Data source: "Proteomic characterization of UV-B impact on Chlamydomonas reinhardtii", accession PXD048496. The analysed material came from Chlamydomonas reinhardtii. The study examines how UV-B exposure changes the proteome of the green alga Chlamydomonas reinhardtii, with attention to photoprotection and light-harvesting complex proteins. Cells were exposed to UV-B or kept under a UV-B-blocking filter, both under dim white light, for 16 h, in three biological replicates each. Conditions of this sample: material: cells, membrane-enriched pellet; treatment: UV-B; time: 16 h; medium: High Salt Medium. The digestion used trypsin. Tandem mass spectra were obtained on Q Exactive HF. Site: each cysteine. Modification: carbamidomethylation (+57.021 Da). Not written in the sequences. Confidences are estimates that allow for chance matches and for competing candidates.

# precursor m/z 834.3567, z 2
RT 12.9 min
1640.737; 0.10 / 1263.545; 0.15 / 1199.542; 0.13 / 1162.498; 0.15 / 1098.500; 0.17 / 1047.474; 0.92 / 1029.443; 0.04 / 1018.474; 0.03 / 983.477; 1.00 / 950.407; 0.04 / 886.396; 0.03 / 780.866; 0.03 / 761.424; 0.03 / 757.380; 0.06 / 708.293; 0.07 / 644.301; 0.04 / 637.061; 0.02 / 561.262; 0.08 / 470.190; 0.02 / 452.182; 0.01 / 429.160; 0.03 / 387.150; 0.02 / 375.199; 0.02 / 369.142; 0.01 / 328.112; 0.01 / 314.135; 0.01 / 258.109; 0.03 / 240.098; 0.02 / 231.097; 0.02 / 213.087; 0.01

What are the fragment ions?
y_9-CH4SO+ 983.48
y_9+ 1047.47
y_10-CH4SO+ 1098.50
y_10+ 1162.50
y_11+ 1263.55
y_11-CH4SO+ 1199.54
y_5+ 561.26
y_6+ 708.29
y_7-CH4SO+ 757.38
y_8+ 950.41
b_3-H2O+ 258.11
internal TE 231.10
y_3+ 375.20
b_4-H2O+ 387.15
internal DP 213.09
internal TDP 314.14

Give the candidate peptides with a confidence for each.
SSTETDPELM(+15.99)GEAER, 0.99

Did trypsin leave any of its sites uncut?
Missed sites: 0.